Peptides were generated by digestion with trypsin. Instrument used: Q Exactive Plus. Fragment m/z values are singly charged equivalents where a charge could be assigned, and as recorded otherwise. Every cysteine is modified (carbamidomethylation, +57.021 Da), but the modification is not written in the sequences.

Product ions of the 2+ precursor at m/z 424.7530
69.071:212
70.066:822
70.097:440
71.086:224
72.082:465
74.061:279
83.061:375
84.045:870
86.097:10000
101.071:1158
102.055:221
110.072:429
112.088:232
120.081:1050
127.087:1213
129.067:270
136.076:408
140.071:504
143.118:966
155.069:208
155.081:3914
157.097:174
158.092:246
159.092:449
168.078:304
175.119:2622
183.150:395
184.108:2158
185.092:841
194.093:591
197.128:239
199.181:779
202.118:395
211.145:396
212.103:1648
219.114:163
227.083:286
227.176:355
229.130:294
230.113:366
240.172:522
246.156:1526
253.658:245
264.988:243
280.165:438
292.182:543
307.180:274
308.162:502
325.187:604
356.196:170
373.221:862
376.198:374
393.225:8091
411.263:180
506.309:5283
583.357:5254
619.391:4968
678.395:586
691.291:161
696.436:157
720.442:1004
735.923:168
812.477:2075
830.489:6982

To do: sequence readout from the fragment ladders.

Taking the precursor at m/z 424.7530 with its charge of 2+, we get a neutral mass of 847.491 Da.

y fragments, read from the C-terminus, starting with one water and one proton (19.018):
y1 175.119: +156.101 = R
y2 246.156: +71.037 = A
y3 393.225: +147.069 = F
y4 506.309: +113.084 = L/I
y5 619.391: +113.082 = L/I
y6 720.442: +101.051 = T
MH+ exceeds the last y ion by 128.06, corresponding to Q

Answer: the peptide is QTLIFAR, with calculated mass 847.492 Da. The steps do not tell L from I, so the letters chosen there are not shown by the ladders.

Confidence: firm, 99%
Fragment matches: {"175.12": "y1", "246.16": "y2", "393.23": "y3", "506.31": "y4", "253.66": "y4++", "619.39": "y5", "720.44": "y6", "230.11": "b2", "158.09": "y1-NH3", "229.13": "y2-NH3", "376.20": "y3-NH3", "212.10": "b2-H2O", "325.19": "b3-H2O", "101.07": "a1", "202.12": "a2", "199.18": "LI-CO internal", "219.11": "FA internal", "227.18": "LI internal", "74.06": "Imm-T", "84.05": "Imm-Q-NH3", "86.10": "Imm-L/I", "112.09": "Imm-R-NH3", "120.08": "Imm-F"}